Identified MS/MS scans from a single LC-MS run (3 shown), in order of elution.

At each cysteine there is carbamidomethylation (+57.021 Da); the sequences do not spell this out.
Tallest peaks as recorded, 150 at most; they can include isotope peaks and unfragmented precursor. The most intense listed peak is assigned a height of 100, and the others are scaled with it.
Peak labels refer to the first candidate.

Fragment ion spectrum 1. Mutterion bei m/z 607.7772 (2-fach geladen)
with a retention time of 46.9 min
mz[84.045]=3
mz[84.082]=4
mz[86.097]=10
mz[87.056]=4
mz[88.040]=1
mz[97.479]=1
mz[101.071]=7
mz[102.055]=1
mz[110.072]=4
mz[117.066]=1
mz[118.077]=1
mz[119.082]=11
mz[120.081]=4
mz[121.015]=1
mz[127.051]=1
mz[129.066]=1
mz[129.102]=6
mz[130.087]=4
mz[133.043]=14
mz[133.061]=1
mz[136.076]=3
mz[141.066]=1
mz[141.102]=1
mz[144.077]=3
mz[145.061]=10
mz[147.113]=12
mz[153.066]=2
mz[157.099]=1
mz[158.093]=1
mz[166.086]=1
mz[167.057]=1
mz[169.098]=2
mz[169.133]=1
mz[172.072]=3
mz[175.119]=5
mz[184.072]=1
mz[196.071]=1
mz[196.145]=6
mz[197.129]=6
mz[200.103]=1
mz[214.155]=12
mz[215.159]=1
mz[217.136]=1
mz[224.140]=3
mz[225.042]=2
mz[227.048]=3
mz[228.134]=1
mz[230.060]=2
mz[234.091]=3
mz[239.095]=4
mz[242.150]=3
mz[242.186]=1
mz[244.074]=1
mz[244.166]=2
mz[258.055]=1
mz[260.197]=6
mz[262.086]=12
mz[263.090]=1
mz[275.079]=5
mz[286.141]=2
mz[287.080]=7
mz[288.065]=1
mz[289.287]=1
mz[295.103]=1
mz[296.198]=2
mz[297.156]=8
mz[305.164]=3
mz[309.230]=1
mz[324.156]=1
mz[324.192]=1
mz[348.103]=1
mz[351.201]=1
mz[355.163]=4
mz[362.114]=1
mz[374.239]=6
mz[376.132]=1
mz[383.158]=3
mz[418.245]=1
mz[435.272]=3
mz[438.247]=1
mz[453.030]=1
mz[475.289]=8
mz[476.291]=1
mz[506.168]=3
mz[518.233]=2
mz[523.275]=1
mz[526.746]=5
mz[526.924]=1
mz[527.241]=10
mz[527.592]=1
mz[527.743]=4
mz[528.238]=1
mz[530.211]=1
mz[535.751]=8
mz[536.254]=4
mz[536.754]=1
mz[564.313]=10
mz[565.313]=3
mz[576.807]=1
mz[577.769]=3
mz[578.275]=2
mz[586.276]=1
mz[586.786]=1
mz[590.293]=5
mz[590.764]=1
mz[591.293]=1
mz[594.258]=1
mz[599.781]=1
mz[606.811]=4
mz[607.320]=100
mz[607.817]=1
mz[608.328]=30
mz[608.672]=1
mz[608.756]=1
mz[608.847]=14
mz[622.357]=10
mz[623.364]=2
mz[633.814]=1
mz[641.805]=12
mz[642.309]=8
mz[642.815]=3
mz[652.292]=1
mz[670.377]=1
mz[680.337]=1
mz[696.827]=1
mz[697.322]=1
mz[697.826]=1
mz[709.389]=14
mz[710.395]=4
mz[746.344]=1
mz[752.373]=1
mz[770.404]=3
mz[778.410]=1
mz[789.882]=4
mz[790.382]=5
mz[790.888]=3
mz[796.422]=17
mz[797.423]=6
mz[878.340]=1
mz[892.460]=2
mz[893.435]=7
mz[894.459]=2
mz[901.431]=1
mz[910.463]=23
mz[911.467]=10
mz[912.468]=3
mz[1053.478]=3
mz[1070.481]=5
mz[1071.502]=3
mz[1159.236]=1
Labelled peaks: 147.113 [y1]; 260.197 [y2]; 374.239 [y3]; 475.289 [y4]; 622.357 [y5]; 709.389 [y6]; 796.422 [y7]; 910.463 [y8]; 1070.481 [y9]; 535.751 [y9(2+)]; 145.061 [b1]; 506.168 [b4]; 129.102 [y1-H2O]; 130.087 [y1-NH3]; 242.186 [y2-H2O]; 778.410 [y7-H2O]; 892.460 [y8-H2O]; 893.435 [y8-NH3]; 1053.478 [y9-NH3]; 526.746 [y9-H2O(2+)]; 527.241 [y9-NH3(2+)]; 287.080 [b2-H2O]; 117.066 [a1]; 228.134 [int. NL]; 275.079 [int. CN]; 362.114 [int. CNS]; 84.082 [imm(K-NH3)]; 86.097 [imm(L/I)]; 87.056 [imm(N)]; 120.081 [imm(F)]; 133.043 [imm(C(cam))]; 476.291 [y4 isotope]; 527.743 [y9-NH3(2+) isotope]; 536.254 [y9(2+) isotope]; 536.754 [y9(2+) 2nd isotope]; 623.364 [y5 isotope]; 710.395 [y6 isotope]; 797.423 [y7 isotope]; 911.467 [y8 isotope]; 912.468 [y8 2nd isotope]
Candidate peptides:
* (+43.01)-TCNSSFTNLK | secure, 99%
Measured neutral mass: 1213.540 Da

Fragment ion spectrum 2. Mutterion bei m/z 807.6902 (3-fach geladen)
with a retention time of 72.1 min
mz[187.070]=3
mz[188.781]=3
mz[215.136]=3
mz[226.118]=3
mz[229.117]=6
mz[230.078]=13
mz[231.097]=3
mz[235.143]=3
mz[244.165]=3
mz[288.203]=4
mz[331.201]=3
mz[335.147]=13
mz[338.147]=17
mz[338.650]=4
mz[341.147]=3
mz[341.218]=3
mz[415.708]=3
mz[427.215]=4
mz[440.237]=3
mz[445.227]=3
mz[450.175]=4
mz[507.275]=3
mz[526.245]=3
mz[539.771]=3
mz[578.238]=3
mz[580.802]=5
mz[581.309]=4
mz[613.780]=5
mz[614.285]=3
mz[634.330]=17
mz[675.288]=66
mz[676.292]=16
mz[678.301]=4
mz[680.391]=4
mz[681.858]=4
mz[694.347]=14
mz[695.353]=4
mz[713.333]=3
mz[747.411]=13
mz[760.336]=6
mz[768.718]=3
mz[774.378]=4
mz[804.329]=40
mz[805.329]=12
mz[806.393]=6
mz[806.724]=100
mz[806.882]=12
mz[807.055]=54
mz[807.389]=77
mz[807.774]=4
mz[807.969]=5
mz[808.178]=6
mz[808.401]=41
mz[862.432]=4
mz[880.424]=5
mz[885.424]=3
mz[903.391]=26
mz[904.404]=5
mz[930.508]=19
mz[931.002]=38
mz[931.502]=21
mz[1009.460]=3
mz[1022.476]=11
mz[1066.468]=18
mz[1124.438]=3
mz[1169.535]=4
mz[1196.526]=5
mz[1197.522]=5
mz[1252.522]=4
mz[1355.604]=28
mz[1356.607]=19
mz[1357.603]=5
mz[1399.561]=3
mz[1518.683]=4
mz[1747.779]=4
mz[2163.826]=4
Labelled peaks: 335.147 [y2]; 450.175 [y3]; 578.238 [y4]; 675.288 [y5]; 338.147 [y5(2+)]; 804.329 [y6]; 903.391 [y7]; 1066.468 [y8]; 1252.522 [y10]; 634.330 [b6]; 747.411 [b7]; 862.432 [b8]; 1022.476 [b9]; 1169.535 [b10]; 613.780 [b11(2+)]; 1355.604 [b12]; 678.301 [b12(2+)]; 1518.683 [b13]; 187.070 [int. GE]; 226.118 [int. PQ]; 229.117 [int. ID]; 341.147 [int. PQD]; 338.650 [y5(2+) isotope]; 614.285 [b11(2+) isotope]; 676.292 [y5 isotope]; 805.329 [y6 isotope]; 1356.607 [b12 isotope]; 1357.603 [b12 2nd isotope]
Candidate peptides:
* HVTPAQIDCFGEYVEPQDCR | secure, 99%
Measured neutral mass: 2420.049 Da

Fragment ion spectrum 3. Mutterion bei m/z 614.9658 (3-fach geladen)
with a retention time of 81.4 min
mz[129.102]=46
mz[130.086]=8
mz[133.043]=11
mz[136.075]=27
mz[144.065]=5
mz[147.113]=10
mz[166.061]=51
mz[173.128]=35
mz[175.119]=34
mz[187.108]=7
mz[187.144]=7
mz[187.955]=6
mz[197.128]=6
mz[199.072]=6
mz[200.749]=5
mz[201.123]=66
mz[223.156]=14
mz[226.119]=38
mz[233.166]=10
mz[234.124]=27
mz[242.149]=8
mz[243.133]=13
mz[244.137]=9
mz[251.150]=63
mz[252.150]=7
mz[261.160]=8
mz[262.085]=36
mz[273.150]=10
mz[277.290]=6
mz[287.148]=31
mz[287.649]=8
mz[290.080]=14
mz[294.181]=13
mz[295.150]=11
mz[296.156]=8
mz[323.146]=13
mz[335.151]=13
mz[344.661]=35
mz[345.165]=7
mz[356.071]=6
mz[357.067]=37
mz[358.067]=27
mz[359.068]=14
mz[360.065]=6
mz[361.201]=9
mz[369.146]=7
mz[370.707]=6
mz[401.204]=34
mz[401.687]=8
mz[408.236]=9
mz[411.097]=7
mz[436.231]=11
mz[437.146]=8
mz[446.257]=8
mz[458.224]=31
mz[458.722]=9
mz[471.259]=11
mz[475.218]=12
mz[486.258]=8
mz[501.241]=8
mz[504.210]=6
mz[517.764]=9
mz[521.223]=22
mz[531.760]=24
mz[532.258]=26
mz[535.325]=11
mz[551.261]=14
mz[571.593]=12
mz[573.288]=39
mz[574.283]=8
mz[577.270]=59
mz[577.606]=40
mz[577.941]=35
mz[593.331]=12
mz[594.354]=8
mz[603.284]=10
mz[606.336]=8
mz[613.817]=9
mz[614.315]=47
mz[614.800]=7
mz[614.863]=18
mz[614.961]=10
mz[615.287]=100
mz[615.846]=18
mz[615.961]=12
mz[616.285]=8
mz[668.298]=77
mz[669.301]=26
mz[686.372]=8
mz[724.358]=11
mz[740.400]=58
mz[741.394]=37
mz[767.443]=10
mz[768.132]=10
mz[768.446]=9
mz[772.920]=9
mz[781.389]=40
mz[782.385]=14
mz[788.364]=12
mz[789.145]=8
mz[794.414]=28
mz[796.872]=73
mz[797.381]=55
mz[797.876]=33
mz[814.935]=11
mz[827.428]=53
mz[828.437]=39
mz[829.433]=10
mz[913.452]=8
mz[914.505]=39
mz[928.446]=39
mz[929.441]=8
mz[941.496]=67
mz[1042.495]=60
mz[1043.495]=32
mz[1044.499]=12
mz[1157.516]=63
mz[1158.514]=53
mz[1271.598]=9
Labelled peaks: 175.119 [y1]; 335.151 [y2]; 521.223 [y3]; 668.298 [y4]; 781.389 [y5]; 928.446 [y6]; 1042.495 [y7]; 1157.516 [y8]; 796.872 [y13(2+)]; 577.270 [y14(3+)]; 251.150 [b2]; 436.231 [b5]; 573.288 [b6]; 287.148 [b6(2+)]; 686.372 [b7]; 401.204 [b8(2+)]; 458.224 [b9(2+)]; 531.760 [b10(2+)]; 504.210 [y3-NH3]; 788.364 [y13-NH3(2+)]; 223.156 [a2]; 408.236 [a5]; 323.146 [int. HGGA]; 133.043 [imm(C(cam))]; 287.649 [b6(2+) isotope]; 458.722 [b9(2+) isotope]; 532.258 [b10(2+) isotope]; 577.606 [y14(3+) isotope]; 577.941 [y14(3+) 2nd isotope]; 669.301 [y4 isotope]; 797.381 [y13(2+) isotope]; 797.876 [y13(2+) 2nd isotope]; 929.441 [y6 isotope]; 1043.495 [y7 isotope]; 1044.499 [y7 2nd isotope]; 1158.514 [y8 isotope]
Candidate peptides:
* IHGGAHLN(+0.98)NFLFWCR | probable, 95%
Measured neutral mass: 1841.876 Da

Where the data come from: Biological source: Homo sapiens. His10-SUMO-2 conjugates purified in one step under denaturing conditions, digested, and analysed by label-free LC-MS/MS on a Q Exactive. Sample details: strain: U2OS; treatment: untreated; time: 0 h; extract: His10-SUMO-2 conjugate purification (denaturing). Digestion of the proteins employed trypsin. The method of fragmentation was HCD.